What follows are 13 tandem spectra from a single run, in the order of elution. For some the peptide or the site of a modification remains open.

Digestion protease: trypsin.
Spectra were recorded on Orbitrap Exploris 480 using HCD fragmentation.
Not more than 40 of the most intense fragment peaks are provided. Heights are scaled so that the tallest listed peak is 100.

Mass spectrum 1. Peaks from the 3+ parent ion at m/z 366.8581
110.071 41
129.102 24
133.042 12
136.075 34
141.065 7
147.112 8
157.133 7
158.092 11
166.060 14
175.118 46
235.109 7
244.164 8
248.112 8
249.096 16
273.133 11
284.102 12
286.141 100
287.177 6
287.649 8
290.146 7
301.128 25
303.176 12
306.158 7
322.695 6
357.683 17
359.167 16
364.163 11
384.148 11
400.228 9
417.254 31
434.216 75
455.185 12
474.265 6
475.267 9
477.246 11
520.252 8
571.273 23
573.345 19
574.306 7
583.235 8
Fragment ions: 175.118 is y1+; 417.254 is y3+; 573.345 is y5+; 287.177 is y5++; 322.695 is y6++; 141.065 is b2+; 384.148 is b4+; 455.185 is b5+; 158.092 is y1-NH3+; 400.228 is y3-NH3+
ID: GT(-18.01)QDAAGVNKR
P(correct): 0.60
Also possible: GTQD(-18.01)AAGVNKR (confidence 0.30)
Too few site-determining ions to place the modification firmly.

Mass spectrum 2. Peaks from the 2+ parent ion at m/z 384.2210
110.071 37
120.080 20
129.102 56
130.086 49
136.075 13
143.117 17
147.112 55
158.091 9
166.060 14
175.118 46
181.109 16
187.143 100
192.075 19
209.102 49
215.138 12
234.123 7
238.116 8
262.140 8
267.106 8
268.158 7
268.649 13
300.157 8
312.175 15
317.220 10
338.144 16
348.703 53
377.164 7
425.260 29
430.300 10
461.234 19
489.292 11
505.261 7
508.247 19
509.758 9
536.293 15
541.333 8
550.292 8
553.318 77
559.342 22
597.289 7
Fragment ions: 147.112 is y1+; 317.220 is y3+; 430.300 is y4+; 559.342 is y5+; 348.703 is y6++; 209.102 is b2+; 338.144 is b3+; 508.247 is b5+; 129.102 is y1-H2O+; 130.086 is y1-NH3+; 541.333 is y5-H2O+; 181.109 is a2+; 110.071 is immonium H
ID: AHELGLK
P(correct): 0.99
PTMs: none | Precursor mass error: -8.2 ppm | Matched intensity: 44%

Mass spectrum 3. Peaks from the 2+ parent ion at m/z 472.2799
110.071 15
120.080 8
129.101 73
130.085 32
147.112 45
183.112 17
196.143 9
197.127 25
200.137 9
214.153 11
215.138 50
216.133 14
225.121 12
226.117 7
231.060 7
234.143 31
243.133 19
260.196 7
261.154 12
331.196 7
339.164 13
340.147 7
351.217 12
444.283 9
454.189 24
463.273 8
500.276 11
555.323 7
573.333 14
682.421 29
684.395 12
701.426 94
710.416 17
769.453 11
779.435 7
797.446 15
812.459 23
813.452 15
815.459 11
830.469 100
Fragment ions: 147.112 is y1+; 234.143 is y2+; 444.283 is y4+; 701.426 is y6+; 351.217 is y6++; 830.469 is y7+; 243.133 is b2+; 500.276 is b4+; 710.416 is b6+; 797.446 is b7+; 129.101 is y1-H2O+; 130.085 is y1-NH3+; 216.133 is y2-H2O+; 684.395 is y6-NH3+; 812.459 is y7-H2O+; 225.121 is b2-H2O+; 779.435 is b7-H2O+; 215.138 is a2+; 682.421 is a6+; 769.453 is a7+; 463.273 is parent-H2O++
ID: IETRPISK
P(correct): 0.99
PTMs: none | Precursor mass error: -4.9 ppm | Matched intensity: 74%

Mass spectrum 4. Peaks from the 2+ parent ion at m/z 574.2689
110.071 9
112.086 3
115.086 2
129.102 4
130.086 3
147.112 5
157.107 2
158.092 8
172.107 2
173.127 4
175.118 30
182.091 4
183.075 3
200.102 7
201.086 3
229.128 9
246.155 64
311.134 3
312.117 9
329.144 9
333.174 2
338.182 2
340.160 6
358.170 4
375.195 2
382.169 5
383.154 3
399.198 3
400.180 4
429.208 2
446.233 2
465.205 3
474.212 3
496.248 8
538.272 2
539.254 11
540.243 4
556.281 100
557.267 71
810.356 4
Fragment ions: 147.112 is y1+; 333.174 is y3+; 810.356 is y7+; 474.212 is y8++; 338.182 is b3+; 129.102 is y1-H2O+; 130.086 is y1-NH3+; 465.205 is y8-H2O++; 173.127 is a2+; 110.071 is immonium H
ID: SLHTNFDADK
P(correct): 0.65

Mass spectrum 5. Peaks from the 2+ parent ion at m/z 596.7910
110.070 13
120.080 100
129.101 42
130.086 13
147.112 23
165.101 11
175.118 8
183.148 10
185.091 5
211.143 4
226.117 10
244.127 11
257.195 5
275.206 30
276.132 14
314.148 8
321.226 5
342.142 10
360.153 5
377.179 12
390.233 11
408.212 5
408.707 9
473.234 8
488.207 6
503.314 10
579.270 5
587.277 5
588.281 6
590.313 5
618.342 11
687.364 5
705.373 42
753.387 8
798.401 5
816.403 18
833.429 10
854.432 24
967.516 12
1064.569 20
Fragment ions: 147.112 is y1+; 275.206 is y2+; 390.233 is y3+; 503.314 is y4+; 618.342 is y5+; 705.373 is y6+; 833.429 is y7+; 360.153 is b3+; 488.207 is b4+; 129.101 is y1-H2O+; 130.086 is y1-NH3+; 257.195 is y2-H2O+; 687.364 is y6-H2O+; 816.403 is y7-NH3+; 408.212 is y7-H2O++; 408.707 is y7-NH3++; 342.142 is b3-H2O+; 185.091 is a2+; 588.281 is parent-NH3++; 244.127 is int(DK); 276.132 is int(FQ); 377.179 is int(TFQ); 120.080 is immonium F
ID: (-18.01)-ETFQSDIDKK
P(correct): 0.70

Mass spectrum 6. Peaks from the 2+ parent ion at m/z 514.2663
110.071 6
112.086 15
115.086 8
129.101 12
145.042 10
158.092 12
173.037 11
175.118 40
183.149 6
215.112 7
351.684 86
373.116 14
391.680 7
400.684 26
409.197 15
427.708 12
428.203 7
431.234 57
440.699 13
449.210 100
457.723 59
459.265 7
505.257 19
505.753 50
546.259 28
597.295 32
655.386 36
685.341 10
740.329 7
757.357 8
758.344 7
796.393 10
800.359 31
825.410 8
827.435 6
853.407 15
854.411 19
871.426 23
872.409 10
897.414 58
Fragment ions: 175.118 is y1+; 431.234 is y4+; 546.259 is y5+; 351.684 is y6++; 409.197 is y7++; 457.723 is y8++; 597.295 is b5+; 796.393 is b7+; 853.407 is b8+; 158.092 is y1-NH3+; 215.112 is y2-NH3+; 800.359 is y7-NH3+; 400.684 is y7-NH3++; 897.414 is y8-NH3+; 449.210 is y8-NH3++; 183.149 is a2+; 505.257 is parent-H2O++; 505.753 is parent-NH3++; 112.086 is immonium R-NH3
ID: IPDRDAQGR
P(correct): 0.99
PTMs: none | Precursor mass error: -2.5 ppm | Matched intensity: 74%

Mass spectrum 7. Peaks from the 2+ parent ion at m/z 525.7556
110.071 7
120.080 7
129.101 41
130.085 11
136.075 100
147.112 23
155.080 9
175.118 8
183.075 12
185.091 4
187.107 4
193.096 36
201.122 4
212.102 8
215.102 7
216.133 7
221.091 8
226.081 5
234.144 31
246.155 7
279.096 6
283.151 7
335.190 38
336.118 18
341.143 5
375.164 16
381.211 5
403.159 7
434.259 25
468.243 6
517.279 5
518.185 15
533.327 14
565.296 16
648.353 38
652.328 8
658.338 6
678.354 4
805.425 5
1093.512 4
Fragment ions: 147.112 is y1+; 234.144 is y2+; 335.190 is y3+; 434.259 is y4+; 533.327 is y5+; 648.353 is y6+; 183.075 is b2+; 403.159 is b4+; 518.185 is b5+; 129.101 is y1-H2O+; 130.085 is y1-NH3+; 216.133 is y2-H2O+; 155.080 is a2+; 212.102 is a3+; 375.164 is a4+; 187.107 is int(DV-CO); 193.096 is int(GY-CO); 201.122 is int(VT); 215.102 is int(DV); 221.091 is int(GY); 279.096 is int(YD); 336.118 is int(GYD); 136.075 is immonium Y
ID: (-18.01)-EAGYDVVTSK
P(correct): 0.75

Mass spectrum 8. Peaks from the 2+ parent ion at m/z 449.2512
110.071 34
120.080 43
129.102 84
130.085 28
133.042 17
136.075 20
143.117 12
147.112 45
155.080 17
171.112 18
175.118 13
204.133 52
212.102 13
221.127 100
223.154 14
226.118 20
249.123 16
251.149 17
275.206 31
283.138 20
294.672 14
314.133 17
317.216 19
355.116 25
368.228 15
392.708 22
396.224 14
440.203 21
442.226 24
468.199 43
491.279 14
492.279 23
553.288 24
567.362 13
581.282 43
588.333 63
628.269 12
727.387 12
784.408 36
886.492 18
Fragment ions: 147.112 is y1+; 204.133 is y2+; 317.216 is y3+; 567.362 is y5+; 727.387 is y6+; 784.408 is y7+; 392.708 is y7++; 171.112 is b2+; 468.199 is b4+; 581.282 is b5+; 129.102 is y1-H2O+; 130.085 is y1-NH3+; 143.117 is a2+; 440.203 is a4+; 553.288 is a5+; 355.116 is int(GC(+57.02)H); 110.071 is immonium H; 133.042 is immonium C(cam)
ID: LGC(+57.02)HIIGK
P(correct): 0.99
PTMs: carbamidomethylation on C3 | Precursor mass error: -2.6 ppm | Matched intensity: 50%

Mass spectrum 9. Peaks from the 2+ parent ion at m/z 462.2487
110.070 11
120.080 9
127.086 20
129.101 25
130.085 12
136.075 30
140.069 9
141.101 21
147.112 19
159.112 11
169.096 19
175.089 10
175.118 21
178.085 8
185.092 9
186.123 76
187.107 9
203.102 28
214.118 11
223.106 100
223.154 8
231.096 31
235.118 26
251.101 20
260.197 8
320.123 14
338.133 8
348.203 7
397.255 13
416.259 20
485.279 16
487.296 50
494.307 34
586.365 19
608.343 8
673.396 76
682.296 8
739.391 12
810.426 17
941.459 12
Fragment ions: 175.118 is y1+; 416.259 is y4+; 487.296 is y5+; 586.365 is y6+; 673.396 is y7+; 251.101 is b2+; 338.133 is b3+; 320.123 is b3-H2O+; 223.106 is a2+; 159.112 is int(SV-CO); 169.096 is int(SV-H2O); 187.107 is int(SV); 136.075 is immonium Y
ID: SYSVAGLAR
P(correct): 0.99
PTMs: none | Precursor mass error: -4.7 ppm | Matched intensity: 46%

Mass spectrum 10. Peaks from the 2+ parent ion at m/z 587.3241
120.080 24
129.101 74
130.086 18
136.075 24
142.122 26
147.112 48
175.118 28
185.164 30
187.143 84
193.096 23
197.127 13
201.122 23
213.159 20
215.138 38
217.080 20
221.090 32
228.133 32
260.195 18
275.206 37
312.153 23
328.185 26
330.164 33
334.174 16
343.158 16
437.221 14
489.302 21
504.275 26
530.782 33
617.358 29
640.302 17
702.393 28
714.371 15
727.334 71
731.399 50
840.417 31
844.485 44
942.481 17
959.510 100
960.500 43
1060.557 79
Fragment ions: 147.112 is y1+; 275.206 is y2+; 504.275 is y4+; 617.358 is y5+; 731.399 is y6+; 844.485 is y7+; 959.510 is y8+; 1060.557 is y9+; 530.782 is y9++; 215.138 is b2+; 330.164 is b3+; 129.101 is y1-H2O+; 130.086 is y1-NH3+; 714.371 is y6-NH3+; 942.481 is y8-NH3+; 197.127 is b2-H2O+; 312.153 is b3-H2O+; 187.143 is a2+; 217.080 is int(TD); 228.133 is int(LN); 343.158 is int(DLN)
ID: ITDLNLNDKK
P(correct): 0.99
PTMs: none | Precursor mass error: -5.5 ppm | Matched intensity: 62%

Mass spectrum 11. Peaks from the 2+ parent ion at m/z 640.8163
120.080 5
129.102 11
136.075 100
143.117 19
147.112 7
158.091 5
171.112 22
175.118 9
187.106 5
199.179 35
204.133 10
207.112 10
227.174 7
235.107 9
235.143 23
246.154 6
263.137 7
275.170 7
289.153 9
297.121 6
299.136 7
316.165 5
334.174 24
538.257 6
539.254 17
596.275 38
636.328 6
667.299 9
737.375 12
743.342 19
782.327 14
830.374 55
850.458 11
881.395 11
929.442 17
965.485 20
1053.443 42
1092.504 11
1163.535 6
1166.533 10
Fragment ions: 175.118 is y1+; 246.154 is y2+; 538.257 is y4+; 667.299 is y5+; 782.327 is y6+; 881.395 is y7+; 1053.443 is y9+; 1166.533 is y10+; 227.174 is b2+; 158.091 is y1-NH3+; 199.179 is a2+; 136.075 is immonium Y
ID: LLGDVDEYEAR at M+1
P(correct): 0.90
PTMs: none | Matched intensity: 39%

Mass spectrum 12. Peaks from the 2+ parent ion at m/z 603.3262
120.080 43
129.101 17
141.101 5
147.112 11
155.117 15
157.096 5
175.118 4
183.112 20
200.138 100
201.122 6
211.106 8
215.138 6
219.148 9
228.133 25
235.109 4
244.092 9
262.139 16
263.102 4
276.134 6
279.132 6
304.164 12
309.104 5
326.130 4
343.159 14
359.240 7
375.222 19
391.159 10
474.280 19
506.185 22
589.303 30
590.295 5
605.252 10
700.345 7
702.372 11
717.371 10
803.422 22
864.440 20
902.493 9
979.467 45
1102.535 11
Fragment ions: 175.118 is y1+; 359.240 is y3+; 589.303 is y5+; 702.372 is y6+; 803.422 is y7+; 902.493 is y8+; 157.096 is b2+; 304.164 is b3+; 129.101 is a2+; 120.080 is immonium F
ID: GVFVTLN(+0.98)DALR
P(correct): 0.95
PTMs: deamidation on N7 | Precursor mass error: -6.1 ppm | Matched intensity: 26%

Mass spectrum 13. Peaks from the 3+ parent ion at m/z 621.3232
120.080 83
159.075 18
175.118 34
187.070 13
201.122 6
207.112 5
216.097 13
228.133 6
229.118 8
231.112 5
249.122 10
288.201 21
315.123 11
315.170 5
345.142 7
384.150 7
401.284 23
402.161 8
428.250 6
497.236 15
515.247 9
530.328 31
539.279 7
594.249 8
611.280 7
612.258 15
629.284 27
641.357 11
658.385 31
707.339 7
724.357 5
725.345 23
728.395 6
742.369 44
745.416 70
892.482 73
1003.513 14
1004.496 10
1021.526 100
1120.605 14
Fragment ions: 175.118 is y1+; 288.201 is y2+; 401.284 is y3+; 530.328 is y4+; 658.385 is y5+; 745.416 is y6+; 892.482 is y7+; 1021.526 is y8+; 1120.605 is y9+; 187.070 is b2+; 315.123 is b3+; 402.161 is b4+; 515.247 is b5+; 629.284 is b6+; 742.369 is b7+; 641.357 is y5-NH3+; 728.395 is y6-NH3+; 1003.513 is y8-H2O+; 1004.496 is y8-NH3+; 384.150 is b4-H2O+; 497.236 is b5-H2O+; 611.280 is b6-H2O+; 612.258 is b6-NH3+; 724.357 is b7-H2O+; 725.345 is b7-NH3+; 159.075 is a2+; 201.122 is int(SL); 216.097 is int(QS); 228.133 is int(LN); 229.118 is int(VE); 428.250 is int(SLNL); 120.080 is immonium F
ID: N(+0.98)AQSLNLVEFSQEIIR
P(correct): 0.99
PTMs: deamidation on N1 | Precursor mass error: -5.6 ppm | Matched intensity: 93%